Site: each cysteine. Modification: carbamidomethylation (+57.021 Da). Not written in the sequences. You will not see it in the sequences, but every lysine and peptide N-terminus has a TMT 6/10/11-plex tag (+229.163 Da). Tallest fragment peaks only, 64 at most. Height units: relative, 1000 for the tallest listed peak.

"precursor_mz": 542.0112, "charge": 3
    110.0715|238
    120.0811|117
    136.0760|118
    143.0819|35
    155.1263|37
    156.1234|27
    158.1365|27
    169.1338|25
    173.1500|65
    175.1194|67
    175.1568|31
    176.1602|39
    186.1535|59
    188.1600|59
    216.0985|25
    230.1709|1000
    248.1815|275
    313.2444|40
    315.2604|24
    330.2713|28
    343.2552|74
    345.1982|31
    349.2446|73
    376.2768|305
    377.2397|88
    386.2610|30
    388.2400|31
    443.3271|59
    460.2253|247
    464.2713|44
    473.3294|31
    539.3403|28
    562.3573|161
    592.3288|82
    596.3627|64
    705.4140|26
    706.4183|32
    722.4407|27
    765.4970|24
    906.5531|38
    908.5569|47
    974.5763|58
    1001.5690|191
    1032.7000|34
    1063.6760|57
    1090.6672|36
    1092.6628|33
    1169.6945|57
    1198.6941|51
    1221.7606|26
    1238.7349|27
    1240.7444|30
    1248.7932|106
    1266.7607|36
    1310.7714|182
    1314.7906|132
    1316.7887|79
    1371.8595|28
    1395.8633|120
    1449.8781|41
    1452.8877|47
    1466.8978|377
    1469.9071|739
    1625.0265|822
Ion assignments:
120.08  immonium F
230.17  whole tag
349.24  a1
376.28  y1
377.24  b1
464.27  b2
562.36  y2
592.33  b3
705.41  b4
1032.70  y4
Likeliest peptide: FSQLKWK [fairly high]
PTMs: only the fixed ones
Elemental formula: C70[13C]12H129N14[15N]3O16
Calculated monoisotopic mass: 1623.0117 Da
Mass error: +0.1 ppm
Explained intensity: 27%
Backbone bonds with an ion: 6 of 6
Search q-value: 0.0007
Taxon: Homo sapiens
Measured neutral mass: 1623.012 Da

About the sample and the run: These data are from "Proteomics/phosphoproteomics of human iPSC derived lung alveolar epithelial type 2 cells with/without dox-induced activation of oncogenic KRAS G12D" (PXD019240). Source organism: Homo sapiens. Recorded for this sample: strain: iPSC line with NKX2-1 GFP and SFTPC tdTomato reporters; material: iPSC-derived alveolar epithelial type 2 cells; genotype: doxycycline-inducible KRAS G12D in AAVS1; extract: whole proteome; tmt mix: doxycycline vs vehicle. Peptides were generated by digestion with trypsin. The mass spectrometer used for acquisition was Q Exactive HF-X. Processing: isotope clusters collapsed and converted to charge 1; other peaks left as measured.